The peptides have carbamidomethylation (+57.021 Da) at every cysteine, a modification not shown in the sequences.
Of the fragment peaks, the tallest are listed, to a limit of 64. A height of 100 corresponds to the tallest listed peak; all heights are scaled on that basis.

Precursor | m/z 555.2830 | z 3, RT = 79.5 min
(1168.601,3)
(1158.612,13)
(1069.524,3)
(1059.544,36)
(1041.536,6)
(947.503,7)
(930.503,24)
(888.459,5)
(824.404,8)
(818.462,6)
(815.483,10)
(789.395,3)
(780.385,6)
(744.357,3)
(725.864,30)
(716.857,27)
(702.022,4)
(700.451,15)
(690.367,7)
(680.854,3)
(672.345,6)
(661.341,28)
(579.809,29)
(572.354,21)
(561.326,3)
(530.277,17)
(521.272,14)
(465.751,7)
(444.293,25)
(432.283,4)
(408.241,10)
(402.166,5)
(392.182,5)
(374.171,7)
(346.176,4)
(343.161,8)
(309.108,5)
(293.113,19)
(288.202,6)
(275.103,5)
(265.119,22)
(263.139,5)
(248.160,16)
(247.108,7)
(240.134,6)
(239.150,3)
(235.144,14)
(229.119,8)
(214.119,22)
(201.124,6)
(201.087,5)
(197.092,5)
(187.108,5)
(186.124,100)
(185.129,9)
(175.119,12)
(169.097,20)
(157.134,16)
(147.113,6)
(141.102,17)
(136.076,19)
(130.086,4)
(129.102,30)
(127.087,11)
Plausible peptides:
1. NVEYVEDDKQGVLR (prob. 0.99)
Modifications: none; Formula: C71H114N20O26; Theoretical neutral mass: 1662.8213 Da; Share of listed intensity explained: 71%; Bonds covered: 11 of 13; From protein: Small ribosomal subunit protein uS8 (rpsH, P66629); Position in protein: 48-61; Species: Staphylococcus aureus; Measured neutral mass: 1662.827 Da; Residues the ladder does not order: N1-V2, G11-V12
Marked peaks:
186.124  a2
1059.544  y9
725.864  y12^2+
579.809  y10^2+
661.341  y11^2+
716.857  y12-H2O^2+
444.293  y4
930.503  y8
265.119  internal EY-CO
214.119  b2
572.354  y5
293.113  internal EY
136.076  immonium Y
530.277  y9^2+
700.451  y6
235.144  internal YV-CO
521.272  y9-H2O^2+
1158.612  y10
175.119  y1
815.483  y7
408.241  y7^2+
229.119  internal VE
343.161  b3
465.751  y8^2+
374.171  internal VEY-H2O
201.124  internal VE-CO
1041.536  y9-H2O
288.202  y2
197.092  b2-NH3
392.182  internal VEY
275.103  internal EY-H2O
263.139  internal YV

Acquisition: Sample organism: Staphylococcus aureus. Recorded for this sample: material: cytoplasmic proteins; method: label-free nanoLC-MS/MS. The digesting enzyme was trypsin.